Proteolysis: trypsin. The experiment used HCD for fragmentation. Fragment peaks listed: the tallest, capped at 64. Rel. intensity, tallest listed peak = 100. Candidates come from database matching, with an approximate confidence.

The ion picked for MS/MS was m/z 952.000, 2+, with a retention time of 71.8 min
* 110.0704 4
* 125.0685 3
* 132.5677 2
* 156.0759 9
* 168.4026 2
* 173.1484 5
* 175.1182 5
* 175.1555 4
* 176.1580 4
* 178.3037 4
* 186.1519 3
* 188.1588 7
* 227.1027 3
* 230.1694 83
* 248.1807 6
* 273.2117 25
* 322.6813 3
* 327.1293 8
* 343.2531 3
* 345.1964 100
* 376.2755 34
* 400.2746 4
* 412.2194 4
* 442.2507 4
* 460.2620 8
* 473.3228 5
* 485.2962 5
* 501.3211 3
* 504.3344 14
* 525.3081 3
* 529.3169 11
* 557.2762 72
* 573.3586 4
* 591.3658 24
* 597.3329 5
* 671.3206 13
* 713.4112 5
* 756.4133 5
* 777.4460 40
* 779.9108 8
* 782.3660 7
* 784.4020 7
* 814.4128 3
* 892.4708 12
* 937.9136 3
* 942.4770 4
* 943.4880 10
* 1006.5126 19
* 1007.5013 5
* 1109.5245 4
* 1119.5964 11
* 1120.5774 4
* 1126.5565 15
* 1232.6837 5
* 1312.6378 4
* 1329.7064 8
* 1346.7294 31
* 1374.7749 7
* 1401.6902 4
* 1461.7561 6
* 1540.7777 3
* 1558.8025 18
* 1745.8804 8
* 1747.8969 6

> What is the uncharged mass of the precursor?
1901.985 Da, from (m/z − 1.00728) × 2.

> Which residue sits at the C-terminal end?
It is lysine (K).

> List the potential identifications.
(+229.16)-DPN(+0.98)NLLNDWSQK(+229.16) - confident, 99%

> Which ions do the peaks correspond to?
cleaved tag = 230.1694, internal PN(+0.98)N = 327.1293, b1 = 345.1964, y1 = 376.2755, b2 = 442.2507, y2 = 504.3344, b3 = 557.2762, y3-H2O = 573.3586, y3 = 591.3658, b4 = 671.3206, a5 = 756.4133, y4 = 777.4460, y11^2 = 779.9108, b5 = 784.4020, y5 = 892.4708, precursor-NH3^2 = 943.4880, y6 = 1006.5126, b8-NH3 = 1109.5245, y7 = 1119.5964, b8 = 1126.5565, y8 = 1232.6837, b9 = 1312.6378, y9-NH3 = 1329.7064, y9 = 1346.7294, y10 = 1461.7561, y11 = 1558.8025

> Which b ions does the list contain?
b1, b2, b3, b4, b5, b8 and b9.